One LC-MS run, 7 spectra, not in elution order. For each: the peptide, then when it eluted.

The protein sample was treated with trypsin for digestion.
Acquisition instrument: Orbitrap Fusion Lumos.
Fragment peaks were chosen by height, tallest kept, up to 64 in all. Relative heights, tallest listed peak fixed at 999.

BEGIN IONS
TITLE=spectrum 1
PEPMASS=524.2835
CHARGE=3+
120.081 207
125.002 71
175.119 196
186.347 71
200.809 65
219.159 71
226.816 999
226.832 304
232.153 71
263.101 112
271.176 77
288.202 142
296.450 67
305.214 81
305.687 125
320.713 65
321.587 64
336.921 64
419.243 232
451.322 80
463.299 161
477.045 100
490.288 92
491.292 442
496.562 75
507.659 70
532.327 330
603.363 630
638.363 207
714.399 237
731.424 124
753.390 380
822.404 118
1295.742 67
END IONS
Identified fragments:
* 175.12 = y1 +R
* 288.20 = y2 +L
* 419.24 = y3 +M
* 532.33 = y4 +L
* 603.36 = y5 +A
* 731.42 = y6 +Q
* 491.29 = b1 +(tmtpro)-W
* 638.36 = b2 +F
* 753.39 = b3 +D
* 271.18 = y2-NH3
* 714.40 = y6-NH3
* 822.40 = b4-H2O
* 463.30 = a1
* 263.10 = int. FD
* 120.08 = Imm-F
* 305.21 = whole tag
Ranking:
#1 (tmtpro)-WFDSQALMLR [firm]
Eluted at 85.5 min

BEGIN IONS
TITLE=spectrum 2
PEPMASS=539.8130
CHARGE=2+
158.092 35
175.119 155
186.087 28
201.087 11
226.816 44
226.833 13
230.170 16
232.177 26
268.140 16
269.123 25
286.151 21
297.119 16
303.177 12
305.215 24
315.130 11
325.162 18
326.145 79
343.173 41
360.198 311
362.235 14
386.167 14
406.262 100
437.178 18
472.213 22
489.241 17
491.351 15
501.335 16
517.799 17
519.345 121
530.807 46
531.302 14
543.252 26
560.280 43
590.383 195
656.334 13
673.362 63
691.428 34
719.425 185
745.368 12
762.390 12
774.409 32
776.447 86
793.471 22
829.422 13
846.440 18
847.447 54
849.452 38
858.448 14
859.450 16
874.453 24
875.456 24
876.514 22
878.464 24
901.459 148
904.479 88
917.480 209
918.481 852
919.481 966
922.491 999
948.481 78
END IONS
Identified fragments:
* 175.12 = y1 +R
* 303.18 = y2 +Q
* 360.20 = y3 +G
* 489.24 = y4 +E
* 560.28 = y5 +A
* 673.36 = y6 +L
* 406.26 = b1 +(tmtpro)-T
* 519.35 = b2 +L
* 590.38 = b3 +A
* 719.43 = b4 +E
* 776.45 = b5 +G
* 158.09 = y1-NH3
* 286.15 = y2-NH3
* 343.17 = y3-NH3
* 472.21 = y4-NH3
* 543.25 = y5-NH3
* 656.33 = y6-NH3
* 501.34 = b2-H2O
* 491.35 = a2
* 691.43 = a4
* 530.81 = precursor-H2O(2+)
* 531.30 = precursor-NH3(2+)
* 297.12 = int. EGQ-H2O
* 315.13 = int. EGQ
* 386.17 = int. AEGQ
* 305.22 = whole tag
Ranking:
#1 (tmtpro)-TLAEGQR [firm]
Eluted at 31.7 min

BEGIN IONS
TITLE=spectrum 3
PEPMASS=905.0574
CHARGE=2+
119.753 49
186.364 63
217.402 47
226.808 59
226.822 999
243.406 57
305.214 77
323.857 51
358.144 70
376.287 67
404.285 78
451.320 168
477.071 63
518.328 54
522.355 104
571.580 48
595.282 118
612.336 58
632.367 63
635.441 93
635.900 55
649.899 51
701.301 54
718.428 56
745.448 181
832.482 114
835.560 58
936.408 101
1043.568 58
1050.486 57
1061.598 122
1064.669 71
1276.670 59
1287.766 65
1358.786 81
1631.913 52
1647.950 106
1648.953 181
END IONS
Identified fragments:
* 451.32 = y1 +K(tmtpro)
* 522.36 = y2 +A
* 635.44 = y3 +L
* 835.56 = y5 +SI
* 1064.67 = y7 +TQ
* 404.29 = b1 +(tmtpro)-V
* 518.33 = b2 +N
* 632.37 = b3 +N
* 745.45 = b4 +L
* 1061.60 = b7 +TQS
* 1287.77 = b9 +IL
* 1358.79 = b10 +A
* 1043.57 = b7-H2O
* 376.29 = a1
* 305.21 = whole tag
Ranking:
#1 (tmtpro)-VNNLTQSILAK(tmtpro) [firm]
Eluted at 76.9 min

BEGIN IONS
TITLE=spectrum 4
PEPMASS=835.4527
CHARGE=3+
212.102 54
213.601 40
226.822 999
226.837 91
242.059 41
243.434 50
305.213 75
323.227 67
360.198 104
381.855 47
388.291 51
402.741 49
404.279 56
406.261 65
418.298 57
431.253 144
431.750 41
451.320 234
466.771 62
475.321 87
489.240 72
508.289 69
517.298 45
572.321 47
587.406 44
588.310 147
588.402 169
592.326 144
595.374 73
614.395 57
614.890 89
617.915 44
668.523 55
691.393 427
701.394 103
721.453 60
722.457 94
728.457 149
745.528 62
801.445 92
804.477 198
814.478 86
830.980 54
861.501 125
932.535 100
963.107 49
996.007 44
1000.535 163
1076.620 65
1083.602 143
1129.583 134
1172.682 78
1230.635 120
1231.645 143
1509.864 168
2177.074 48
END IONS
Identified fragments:
* 360.20 = y4
* 489.24 = y5 +E
* 588.31 = y6 +V
* 701.39 = y7 +I
* 814.48 = y8 +L
* 1000.54 = y10 +GE
* 1129.58 = y11 +E
* 1230.64 = y12 +T
* 406.26 = b1 +(tmtpro)-T
* 592.33 = b3 +GE
* 691.39 = b4 +V
* 804.48 = b5 +I
* 861.50 = b6 +G
* 932.54 = b7 +A
* 305.21 = whole tag
* 1231.65 = y12 isotope
Ranking:
#1 (tmtpro)-TGEVIGATQLTEGELIVEAGGR [firm]
Eluted at 82.2 min

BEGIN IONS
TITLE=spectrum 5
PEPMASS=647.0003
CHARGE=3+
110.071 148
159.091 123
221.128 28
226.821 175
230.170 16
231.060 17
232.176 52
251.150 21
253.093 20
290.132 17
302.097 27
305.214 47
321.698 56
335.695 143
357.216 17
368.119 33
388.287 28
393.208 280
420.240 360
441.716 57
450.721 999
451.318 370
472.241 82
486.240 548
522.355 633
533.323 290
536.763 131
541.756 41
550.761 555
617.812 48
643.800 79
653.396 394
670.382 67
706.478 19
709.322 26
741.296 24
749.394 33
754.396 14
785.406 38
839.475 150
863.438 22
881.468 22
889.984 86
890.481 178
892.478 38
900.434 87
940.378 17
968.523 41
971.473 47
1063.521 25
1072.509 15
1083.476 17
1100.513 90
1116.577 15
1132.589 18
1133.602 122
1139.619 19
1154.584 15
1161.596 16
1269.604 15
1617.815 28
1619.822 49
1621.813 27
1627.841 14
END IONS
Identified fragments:
* 451.32 = y1 +K(tmtpro)
* 522.36 = y2 +A
* 653.40 = y3 +M
* 839.48 = y4 +W
* 968.52 = y5 +E
* 1154.58 = y7 +DA
* 1269.60 = y8 +D
* 420.24 = b1 +(tmtpro)-D
* 533.32 = b2 +L
* 670.38 = b3 +H
* 335.70 = b3(2+)
* 785.41 = b4 +D
* 393.21 = b4(2+)
* 900.43 = b5 +D
* 450.72 = b5(2+)
* 971.47 = b6 +A
* 486.24 = b6(2+)
* 1100.51 = b7 +E
* 550.76 = b7(2+)
* 643.80 = b8(2+) +W
* 709.32 = b9(2+) +M
* 441.72 = b5-H2O(2+)
* 541.76 = b7-H2O(2+)
* 231.06 = int. DD
* 251.15 = int. LH
* 253.09 = int. HD
* 302.10 = int. DDA
* 368.12 = int. HDD
* 110.07 = Imm-H
* 159.09 = Imm-W
* 305.21 = whole tag
Ranking:
#1 (tmtpro)-DLHDDAEWMAK(tmtpro) [firm]
Eluted at 62.8 min

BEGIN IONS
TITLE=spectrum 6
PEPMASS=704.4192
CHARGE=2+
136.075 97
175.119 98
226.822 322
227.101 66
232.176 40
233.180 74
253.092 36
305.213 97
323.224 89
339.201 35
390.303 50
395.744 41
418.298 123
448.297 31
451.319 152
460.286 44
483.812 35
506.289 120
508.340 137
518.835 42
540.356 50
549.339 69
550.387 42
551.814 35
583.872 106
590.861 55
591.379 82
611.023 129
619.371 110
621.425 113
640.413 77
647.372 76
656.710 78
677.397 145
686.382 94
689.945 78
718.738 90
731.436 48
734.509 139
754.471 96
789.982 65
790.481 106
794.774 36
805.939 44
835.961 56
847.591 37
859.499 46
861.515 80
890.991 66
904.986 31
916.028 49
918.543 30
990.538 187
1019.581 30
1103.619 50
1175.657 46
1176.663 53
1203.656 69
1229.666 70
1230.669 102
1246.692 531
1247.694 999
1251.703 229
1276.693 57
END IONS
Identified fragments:
* 175.12 = y1 +R
* 731.44 = y7
* 859.50 = y8 +Q
* 990.54 = y9 +M
* 418.30 = b1 +(tmtpro)-L
* 549.34 = b2 +M
* 677.40 = b3 +Q
* 790.48 = b4 +I
* 861.52 = b5 +A
* 918.54 = b6 +G
* 1019.58 = b7 +T
* 390.30 = a1
* 305.21 = whole tag
Ranking:
#1 (tmtpro)-LMQIAGTTLR [firm]
Eluted at 74.5 min

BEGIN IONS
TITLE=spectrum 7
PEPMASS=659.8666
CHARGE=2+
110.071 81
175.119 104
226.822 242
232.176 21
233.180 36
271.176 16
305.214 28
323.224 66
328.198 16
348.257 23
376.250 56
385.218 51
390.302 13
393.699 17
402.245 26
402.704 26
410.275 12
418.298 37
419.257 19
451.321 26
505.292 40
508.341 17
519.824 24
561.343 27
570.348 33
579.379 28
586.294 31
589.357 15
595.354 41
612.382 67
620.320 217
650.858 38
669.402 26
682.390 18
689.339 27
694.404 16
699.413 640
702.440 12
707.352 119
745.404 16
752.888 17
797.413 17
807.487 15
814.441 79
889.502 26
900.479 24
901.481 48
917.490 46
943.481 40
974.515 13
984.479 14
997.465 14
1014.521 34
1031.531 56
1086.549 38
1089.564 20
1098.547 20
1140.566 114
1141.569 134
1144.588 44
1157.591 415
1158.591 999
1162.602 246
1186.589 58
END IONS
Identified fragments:
* 175.12 = y1 +R
* 402.25 = y4 +GGL
* 612.38 = y6 +PL
* 699.41 = y7 +S
* 814.44 = y8 +D
* 943.48 = y9 +E
* 376.25 = b1 +(tmtpro)-A
* 505.29 = b2 +E
* 620.32 = b3 +D
* 707.35 = b4 +S
* 917.49 = b6 +PL
* 974.52 = b7 +G
* 1031.53 = b8 +G
* 271.18 = y2-NH3
* 328.20 = y3-NH3
* 385.22 = y4-NH3
* 595.35 = y6-NH3
* 682.39 = y7-NH3
* 797.41 = y8-NH3
* 689.34 = b4-H2O
* 348.26 = a1
* 650.86 = precursor-H2O(2+)
* 305.21 = whole tag
Ranking:
#1 (tmtpro)-AEDSPLGGLR [firm]
Eluted at 55.6 min